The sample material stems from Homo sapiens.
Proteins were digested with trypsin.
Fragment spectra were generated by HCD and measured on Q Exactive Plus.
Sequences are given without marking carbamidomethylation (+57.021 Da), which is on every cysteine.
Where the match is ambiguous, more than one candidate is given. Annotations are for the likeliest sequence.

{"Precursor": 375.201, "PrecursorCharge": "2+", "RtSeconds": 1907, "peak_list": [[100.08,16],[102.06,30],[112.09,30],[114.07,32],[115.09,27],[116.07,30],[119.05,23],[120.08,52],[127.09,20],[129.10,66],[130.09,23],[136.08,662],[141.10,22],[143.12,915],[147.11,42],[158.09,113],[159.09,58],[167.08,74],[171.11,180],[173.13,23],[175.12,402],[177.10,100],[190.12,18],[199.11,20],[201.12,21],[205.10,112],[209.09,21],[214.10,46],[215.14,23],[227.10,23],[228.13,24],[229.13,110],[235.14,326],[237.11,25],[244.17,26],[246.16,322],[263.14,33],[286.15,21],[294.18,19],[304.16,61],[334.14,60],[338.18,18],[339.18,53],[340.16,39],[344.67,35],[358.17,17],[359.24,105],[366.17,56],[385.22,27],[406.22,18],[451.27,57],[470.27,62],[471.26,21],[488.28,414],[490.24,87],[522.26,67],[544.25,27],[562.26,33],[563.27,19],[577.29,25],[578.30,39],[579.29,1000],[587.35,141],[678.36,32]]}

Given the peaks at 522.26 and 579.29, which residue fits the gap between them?
The distance between the peaks is 57.03, which fits the residue mass of glycine (G), 57.02.

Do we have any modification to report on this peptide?
None.

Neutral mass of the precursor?
Using (m/z − 1.00728) × 2, the mass is 748.387 Da.

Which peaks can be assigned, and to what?
175.12 = y1 | 246.16 = y2 | 522.26 = y4 | 579.29 = y5 | 678.36 = y6 | 171.11 = b2 | 228.13 = b3 | 158.09 = y1-NH3 | 229.13 = y2-NH3 | 358.17 = y3-NH3 | 562.26 = y5-NH3 | 143.12 = a2 | 177.10 = int(GF-CO) | 205.10 = int(GF) | 334.14 = int(GFE) | 102.06 = imm E | 112.09 = imm R-NH3 | 120.08 = imm F

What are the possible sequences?
AVGFEAR
Assignment confidence: near certain

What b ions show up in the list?
b2 and b3.

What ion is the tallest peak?
The peak at m/z 579.29 is y5: the last 5 residues (GFEAR), charge 1+.

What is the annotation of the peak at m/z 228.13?
Assignment for m/z 228.13: b3, i.e. the first 3 residues (AVG), charge 1+.

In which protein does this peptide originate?
Peptide-N(4)-(N-acetyl-beta-glucosaminyl)asparagine amidase (NGLY1, Q96IV0), residues 322 to 328.